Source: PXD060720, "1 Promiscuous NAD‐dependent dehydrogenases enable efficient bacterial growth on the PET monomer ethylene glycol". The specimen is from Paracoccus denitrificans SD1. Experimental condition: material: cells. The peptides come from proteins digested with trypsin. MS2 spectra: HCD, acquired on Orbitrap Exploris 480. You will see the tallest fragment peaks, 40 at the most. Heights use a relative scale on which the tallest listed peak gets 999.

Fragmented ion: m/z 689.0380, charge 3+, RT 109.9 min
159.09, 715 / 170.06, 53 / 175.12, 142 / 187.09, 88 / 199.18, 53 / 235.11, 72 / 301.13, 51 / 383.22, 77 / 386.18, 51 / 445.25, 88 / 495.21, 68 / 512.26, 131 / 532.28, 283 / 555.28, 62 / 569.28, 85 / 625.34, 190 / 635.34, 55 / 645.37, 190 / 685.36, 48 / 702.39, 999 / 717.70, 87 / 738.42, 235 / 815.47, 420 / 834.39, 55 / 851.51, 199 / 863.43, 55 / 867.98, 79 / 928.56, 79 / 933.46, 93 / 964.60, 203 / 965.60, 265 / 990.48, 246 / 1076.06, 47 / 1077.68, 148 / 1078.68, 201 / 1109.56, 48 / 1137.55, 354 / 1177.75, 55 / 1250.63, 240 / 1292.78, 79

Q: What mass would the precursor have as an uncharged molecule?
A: 2064.092 Da = 3 × (m/z − 1.00728).

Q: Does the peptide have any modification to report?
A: No reportable modification.

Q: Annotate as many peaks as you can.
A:
- 175.12: y1 +R
- 445.25: y4 +QAA
- 532.28: y5 +S
- 645.37: y6 +L
- 702.39: y7 +G
- 815.47: y8 +I
- 928.56: y9 +L
- 301.13: b2 +NW
- 495.21: b4 +GH
- 834.39: b7 +PEL
- 933.46: b8 +V
- 990.48: b9 +G
- 1137.55: b10 +F
- 569.28: b10(2+)
- 1250.63: b11 +L
- 685.36: y7-17
- 159.09: imm(W)

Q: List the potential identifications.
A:
#1 NWGHPELVGFLIGLSQAAR 99%
Further peaks fit a co-eluting peptide: AAWGGAADADVILLLIEAHR, 3+, precursor 688.04. Ions: y3 383.22, b4 386.18, y4 512.26, y5 625.34, y6 738.42, y7 851.51, y8 964.60, y9 1077.68